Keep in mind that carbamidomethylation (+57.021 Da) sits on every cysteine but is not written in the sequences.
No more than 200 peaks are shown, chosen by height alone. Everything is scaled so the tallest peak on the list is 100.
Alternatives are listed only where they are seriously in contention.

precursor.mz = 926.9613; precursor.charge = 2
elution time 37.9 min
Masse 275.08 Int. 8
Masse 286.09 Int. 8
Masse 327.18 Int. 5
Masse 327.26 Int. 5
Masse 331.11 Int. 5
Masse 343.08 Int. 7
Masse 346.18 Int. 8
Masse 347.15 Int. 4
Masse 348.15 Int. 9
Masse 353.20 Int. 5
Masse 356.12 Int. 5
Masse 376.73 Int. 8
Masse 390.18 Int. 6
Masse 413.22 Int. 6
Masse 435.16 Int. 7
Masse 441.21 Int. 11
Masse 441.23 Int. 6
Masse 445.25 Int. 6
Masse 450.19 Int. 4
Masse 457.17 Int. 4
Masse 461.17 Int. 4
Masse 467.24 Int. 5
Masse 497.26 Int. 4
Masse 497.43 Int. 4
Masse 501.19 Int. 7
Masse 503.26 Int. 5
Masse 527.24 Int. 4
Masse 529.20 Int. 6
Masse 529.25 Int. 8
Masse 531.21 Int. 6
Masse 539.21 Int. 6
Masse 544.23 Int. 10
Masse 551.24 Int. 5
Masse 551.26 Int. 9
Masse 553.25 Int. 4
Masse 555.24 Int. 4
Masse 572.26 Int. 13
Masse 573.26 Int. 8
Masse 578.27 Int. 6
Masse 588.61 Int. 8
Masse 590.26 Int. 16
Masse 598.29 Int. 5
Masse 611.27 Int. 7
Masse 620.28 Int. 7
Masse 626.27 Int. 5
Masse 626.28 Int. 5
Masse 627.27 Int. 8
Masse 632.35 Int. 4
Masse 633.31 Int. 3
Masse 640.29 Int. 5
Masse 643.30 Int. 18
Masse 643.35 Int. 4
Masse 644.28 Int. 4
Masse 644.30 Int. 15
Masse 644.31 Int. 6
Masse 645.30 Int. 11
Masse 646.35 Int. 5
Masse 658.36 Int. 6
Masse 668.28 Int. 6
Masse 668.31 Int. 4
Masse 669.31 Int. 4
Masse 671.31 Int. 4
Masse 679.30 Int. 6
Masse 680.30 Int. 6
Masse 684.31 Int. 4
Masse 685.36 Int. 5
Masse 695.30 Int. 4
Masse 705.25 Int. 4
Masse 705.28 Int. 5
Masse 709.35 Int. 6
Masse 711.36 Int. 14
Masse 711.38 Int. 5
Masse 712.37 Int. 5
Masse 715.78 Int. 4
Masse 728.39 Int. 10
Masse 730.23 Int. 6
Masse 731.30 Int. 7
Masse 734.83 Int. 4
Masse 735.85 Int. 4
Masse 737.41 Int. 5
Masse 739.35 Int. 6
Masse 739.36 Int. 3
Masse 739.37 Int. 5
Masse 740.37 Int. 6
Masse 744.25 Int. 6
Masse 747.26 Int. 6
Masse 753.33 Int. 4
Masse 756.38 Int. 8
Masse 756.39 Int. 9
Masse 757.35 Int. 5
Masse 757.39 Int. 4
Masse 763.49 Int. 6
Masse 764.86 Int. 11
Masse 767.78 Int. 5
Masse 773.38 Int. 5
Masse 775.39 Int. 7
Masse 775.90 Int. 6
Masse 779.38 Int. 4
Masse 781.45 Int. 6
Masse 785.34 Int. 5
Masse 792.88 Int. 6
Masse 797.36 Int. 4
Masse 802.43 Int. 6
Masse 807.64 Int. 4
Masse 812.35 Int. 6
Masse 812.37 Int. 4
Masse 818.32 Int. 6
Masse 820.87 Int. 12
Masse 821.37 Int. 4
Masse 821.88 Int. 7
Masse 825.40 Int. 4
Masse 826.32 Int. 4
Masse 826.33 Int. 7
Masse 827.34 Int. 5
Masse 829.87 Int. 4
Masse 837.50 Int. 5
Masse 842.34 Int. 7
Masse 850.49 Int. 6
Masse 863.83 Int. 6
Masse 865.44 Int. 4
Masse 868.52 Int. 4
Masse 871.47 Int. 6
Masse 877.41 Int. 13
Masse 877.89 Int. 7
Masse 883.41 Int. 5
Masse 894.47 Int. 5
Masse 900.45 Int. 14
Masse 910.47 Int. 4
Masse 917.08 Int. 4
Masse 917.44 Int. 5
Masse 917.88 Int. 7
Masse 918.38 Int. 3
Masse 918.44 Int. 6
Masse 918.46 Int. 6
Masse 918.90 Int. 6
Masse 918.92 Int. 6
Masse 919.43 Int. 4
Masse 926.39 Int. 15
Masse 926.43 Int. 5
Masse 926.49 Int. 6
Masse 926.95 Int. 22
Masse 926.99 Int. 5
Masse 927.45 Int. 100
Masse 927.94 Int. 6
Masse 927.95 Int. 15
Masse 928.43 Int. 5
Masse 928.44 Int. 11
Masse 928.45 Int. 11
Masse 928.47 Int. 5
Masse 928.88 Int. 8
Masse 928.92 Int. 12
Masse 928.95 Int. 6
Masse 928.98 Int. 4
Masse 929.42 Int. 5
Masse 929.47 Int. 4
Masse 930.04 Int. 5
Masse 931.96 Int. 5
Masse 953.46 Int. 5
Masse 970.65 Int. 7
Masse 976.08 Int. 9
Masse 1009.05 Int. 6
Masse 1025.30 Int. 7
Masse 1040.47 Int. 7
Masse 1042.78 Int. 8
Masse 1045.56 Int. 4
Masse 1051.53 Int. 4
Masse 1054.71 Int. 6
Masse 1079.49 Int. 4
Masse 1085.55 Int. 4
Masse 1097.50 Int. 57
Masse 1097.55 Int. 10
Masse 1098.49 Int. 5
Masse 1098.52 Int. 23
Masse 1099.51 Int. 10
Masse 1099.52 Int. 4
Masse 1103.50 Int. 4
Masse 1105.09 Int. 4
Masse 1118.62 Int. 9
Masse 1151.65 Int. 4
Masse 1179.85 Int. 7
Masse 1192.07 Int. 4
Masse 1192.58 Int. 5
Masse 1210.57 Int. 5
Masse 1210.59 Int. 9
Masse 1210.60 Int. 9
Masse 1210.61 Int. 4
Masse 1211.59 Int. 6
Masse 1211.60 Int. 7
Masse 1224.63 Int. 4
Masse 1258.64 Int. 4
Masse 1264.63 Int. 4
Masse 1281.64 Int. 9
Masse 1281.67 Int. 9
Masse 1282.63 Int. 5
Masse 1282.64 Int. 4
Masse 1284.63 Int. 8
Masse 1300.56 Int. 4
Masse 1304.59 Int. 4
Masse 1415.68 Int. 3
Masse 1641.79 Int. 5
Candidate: VLNNMAIGSSLYDEAGAK
Confidence: confident, 99%
Other candidates: -
Elemental formula: C79H129N21O28S | Matched intensity: 20% | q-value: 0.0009 | Protein match: Phosphoglycerate kinase (PGKP, Q66PT3)
What each peak is:
275.08  y3
327.18  b3
346.18  y4
413.22  a4
441.21  b4
457.17  y5-H2O
544.23  a5
555.24  b5-NH3
572.26  b5
590.26  y6
626.27  b6-NH3
643.30  b6
728.39  a7
739.35  b7-NH3
753.33  y7
756.39  b7
757.35  b7+i
883.41  b9-NH3
900.45  b9
917.88  precursor-H2O(2+)
953.46  y9
1040.47  y10
1079.49  y11-H2O
1097.50  y11
1192.58  y12-H2O
1210.59  y12
1264.63  y13-NH3
1281.67  y13
1282.63  y13+i

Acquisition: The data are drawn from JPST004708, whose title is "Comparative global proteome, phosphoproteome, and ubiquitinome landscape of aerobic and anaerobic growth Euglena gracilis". Sample: Euglena gracilis. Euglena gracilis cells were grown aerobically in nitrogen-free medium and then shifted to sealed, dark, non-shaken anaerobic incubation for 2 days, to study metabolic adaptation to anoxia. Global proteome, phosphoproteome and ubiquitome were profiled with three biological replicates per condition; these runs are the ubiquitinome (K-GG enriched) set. Conditions of this sample: strain: NIES-48; material: cells; treatment: anaerobic (sealed, dark, no shaking, 2 days); medium: nitrogen-free modified Cramer-Myers medium pH 3.5; extract: K-epsilon-GG ubiquitin remnant peptide enrichment; method: timsTOF HT, 60 min gradient, DDA. Peptides were generated by digestion with trypsin. MS2 resolution: low (0.5 m/z tolerance).